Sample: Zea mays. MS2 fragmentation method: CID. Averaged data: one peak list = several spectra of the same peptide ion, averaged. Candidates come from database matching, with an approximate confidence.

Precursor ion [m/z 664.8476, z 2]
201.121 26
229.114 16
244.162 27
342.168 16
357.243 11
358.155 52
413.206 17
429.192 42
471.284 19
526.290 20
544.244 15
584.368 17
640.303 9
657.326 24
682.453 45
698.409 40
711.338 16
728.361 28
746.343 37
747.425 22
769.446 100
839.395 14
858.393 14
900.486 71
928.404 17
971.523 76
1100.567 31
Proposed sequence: DLEAMANLNIPK [near certain]
Calculated monoisotopic mass: 1327.6806 Da
Matched intensity: 70%
Bonds covered: 9 of 11
What each peak is: 201.121 a2; 229.114 b2; 244.162 y2; 342.168 internal NLN; 357.243 y3; 358.155 b3; 413.206 internal ANLN; 429.192 b4; 471.284 y4; 584.368 y5; 698.409 y6; 769.446 y7; 858.393 b8; 900.486 y8; 971.523 y9; 1100.567 y10